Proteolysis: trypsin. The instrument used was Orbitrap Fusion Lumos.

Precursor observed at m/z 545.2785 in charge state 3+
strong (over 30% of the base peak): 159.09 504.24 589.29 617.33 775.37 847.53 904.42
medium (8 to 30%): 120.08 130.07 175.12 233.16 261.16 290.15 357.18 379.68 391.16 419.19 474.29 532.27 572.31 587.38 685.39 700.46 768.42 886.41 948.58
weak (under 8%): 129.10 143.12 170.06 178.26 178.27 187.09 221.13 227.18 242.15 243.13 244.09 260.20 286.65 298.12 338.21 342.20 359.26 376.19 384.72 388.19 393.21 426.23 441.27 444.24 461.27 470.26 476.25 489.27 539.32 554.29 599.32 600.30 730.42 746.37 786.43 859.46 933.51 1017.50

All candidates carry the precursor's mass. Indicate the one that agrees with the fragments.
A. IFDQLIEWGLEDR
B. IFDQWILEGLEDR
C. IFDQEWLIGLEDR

Option A, IFDQLIEWGLEDR. A count of matched b and y ions gives 15 for A, 8 for B and 8 for C.

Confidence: 0.99
Interpreted peaks: immonium F 120.08, immonium W 159.09, y(1) 175.12, internal-LI 227.18, a(2) 233.16, internal-QL 242.15, internal-IE 243.13, internal-DQ 244.09, b(2) 261.16, y(2) 290.15, internal-DQL 357.18, b(3) 376.19, y(6)-NH3²⁺ 379.68, y(6)²⁺ 388.19, internal-FDQ 391.16, y(3) 419.19, internal-DQLI 470.26, a(4) 476.25, b(4) 504.24, y(4) 532.27, y(5) 589.29, b(5)-H2O 599.32, b(5)-NH3 600.30, b(5) 617.33, b(6) 730.42, y(6) 775.37, b(7) 859.46, y(7)-H2O 886.41, y(7) 904.42, y(8) 1017.50